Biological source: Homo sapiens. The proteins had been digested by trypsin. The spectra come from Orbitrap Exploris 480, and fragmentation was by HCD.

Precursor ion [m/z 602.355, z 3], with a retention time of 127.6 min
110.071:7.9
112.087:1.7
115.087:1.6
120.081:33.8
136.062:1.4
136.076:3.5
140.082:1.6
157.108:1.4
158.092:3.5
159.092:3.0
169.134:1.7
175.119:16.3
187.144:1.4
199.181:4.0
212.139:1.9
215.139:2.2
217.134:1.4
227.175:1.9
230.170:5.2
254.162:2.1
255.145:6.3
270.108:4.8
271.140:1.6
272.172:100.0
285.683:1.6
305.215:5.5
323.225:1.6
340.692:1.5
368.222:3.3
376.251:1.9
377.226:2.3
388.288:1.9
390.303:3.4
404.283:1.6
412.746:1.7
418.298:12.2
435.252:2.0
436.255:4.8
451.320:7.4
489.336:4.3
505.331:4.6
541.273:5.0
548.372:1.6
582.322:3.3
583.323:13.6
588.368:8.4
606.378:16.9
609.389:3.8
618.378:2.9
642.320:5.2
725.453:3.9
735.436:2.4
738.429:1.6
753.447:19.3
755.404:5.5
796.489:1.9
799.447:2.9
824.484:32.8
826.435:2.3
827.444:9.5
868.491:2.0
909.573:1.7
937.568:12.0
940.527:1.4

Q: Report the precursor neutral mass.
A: Using (m/z − 1.00728) × 3, the mass is 1804.043 Da.

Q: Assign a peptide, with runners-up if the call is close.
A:
- [+304.2071]-LSTFALIITPGDPR [0.99]

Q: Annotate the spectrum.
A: 112.087 Imm-R-NH3, 120.081 Imm-F, 157.108 y1-H2O, 158.092 y1-NH3, 175.119 y1, 187.144 internal-IT-CO, 199.181 internal-LI-CO, 215.139 internal-IT, 227.175 internal-LI, 254.162 y2-H2O, 255.145 y2-NH3, 270.108 internal-PGD, 271.140 y5++, 272.172 y2, 305.215 tag ion, 390.303 a1, 418.298 b1, 505.331 b2, 541.273 y5, 588.368 b3-H2O, 606.378 b3, 642.320 y6, 725.453 a4, 735.436 b4-H2O, 753.447 b4, 755.404 y7, 796.489 a5, 824.484 b5, 868.491 y8, 909.573 a6, 937.568 b6

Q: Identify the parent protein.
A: Exostosin-like 3 (EXTL3, O43909), residues 427 to 440.

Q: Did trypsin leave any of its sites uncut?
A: Missed cleavages: none.